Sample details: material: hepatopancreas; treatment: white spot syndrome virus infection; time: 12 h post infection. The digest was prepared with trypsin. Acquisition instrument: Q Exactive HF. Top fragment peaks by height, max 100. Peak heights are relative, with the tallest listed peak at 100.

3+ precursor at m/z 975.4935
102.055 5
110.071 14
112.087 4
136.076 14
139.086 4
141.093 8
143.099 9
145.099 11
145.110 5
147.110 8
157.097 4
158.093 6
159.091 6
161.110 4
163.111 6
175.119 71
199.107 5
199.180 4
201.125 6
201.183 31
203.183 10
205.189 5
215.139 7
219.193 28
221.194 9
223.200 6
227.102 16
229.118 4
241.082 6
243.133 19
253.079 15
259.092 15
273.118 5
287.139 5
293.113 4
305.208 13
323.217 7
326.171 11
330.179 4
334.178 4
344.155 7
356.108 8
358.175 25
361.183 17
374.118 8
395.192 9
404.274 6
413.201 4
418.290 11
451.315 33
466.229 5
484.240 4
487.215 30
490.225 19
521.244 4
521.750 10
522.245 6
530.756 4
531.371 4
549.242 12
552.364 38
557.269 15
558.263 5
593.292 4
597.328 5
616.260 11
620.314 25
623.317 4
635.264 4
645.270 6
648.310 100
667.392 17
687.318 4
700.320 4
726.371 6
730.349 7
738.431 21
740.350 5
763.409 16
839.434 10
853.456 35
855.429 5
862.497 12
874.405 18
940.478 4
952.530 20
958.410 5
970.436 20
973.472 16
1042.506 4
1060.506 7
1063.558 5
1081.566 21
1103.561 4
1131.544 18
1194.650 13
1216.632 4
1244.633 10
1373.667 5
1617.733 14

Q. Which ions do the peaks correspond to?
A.
451.315 y1
552.364 y2
667.392 y3
738.431 y4
853.456 y5
952.530 y6
1081.566 y7
1194.650 y8
549.242 b4
648.310 b5
874.405 b7
973.472 b8
1060.506 b9
530.756 b9^2
1131.544 b10
1244.633 b11
1373.667 b12
1617.733 b14
1063.558 y7-H2O
521.750 b9-H2O^2
522.245 b9-NH3^2
557.269 b10-H2O^2
521.244 a4
620.314 a5
1216.632 a11
326.171 internal VPE
356.108 internal EED-H2O
374.118 internal EED
413.201 internal PEVS
484.240 internal PEVSA
102.055 Imm-E
112.087 Imm-R-NH3
136.076 Imm-Y

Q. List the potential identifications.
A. RDNYVPEVSALEEDIIEVDADTK[+304.2054] - 99%

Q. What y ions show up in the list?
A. y1, y2, y3, y4, y5, y6, y7 and y8.

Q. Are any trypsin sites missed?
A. After R1; 1 in total.